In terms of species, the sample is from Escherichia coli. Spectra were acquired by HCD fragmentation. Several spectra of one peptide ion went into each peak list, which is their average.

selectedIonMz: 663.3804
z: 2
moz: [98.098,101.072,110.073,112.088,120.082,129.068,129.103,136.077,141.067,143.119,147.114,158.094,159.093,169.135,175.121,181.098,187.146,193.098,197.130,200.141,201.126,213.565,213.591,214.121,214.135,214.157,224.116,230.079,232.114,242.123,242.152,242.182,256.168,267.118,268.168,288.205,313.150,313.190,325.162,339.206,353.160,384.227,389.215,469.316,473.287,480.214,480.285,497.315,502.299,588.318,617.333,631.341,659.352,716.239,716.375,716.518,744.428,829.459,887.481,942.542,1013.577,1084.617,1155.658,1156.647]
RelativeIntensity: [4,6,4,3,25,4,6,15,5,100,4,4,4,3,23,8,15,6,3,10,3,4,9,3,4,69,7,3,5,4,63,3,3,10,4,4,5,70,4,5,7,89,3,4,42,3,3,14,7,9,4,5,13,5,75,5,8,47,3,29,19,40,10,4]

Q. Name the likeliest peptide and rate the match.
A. [Carbamidomethyl]-LAAALIGADGQIR (0.99)

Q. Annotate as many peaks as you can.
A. a1 at 143.119, b4 at 384.227, y7 at 716.375, b3 at 313.190, a2 at 214.157, b2 at 242.152, y8 at 829.459, y4 at 473.287, y11 at 1084.617, y9 at 942.542, y1 at 175.121, y10 at 1013.577, b5 at 497.315, y6 at 659.352, y12 at 1155.658, y5 at 588.318, Q immonium at 101.072, y1-NH3 at 158.094, y2 at 288.205, int GA at 129.068, a5 at 469.316, y12 isotope at 1156.647, int AAL at 256.168, int AAA at 214.121, R-NH3 immonium at 112.088

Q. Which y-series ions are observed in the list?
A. y1, y2, y4, y5, y6, y7, y8, y9, y10, y11 and y12.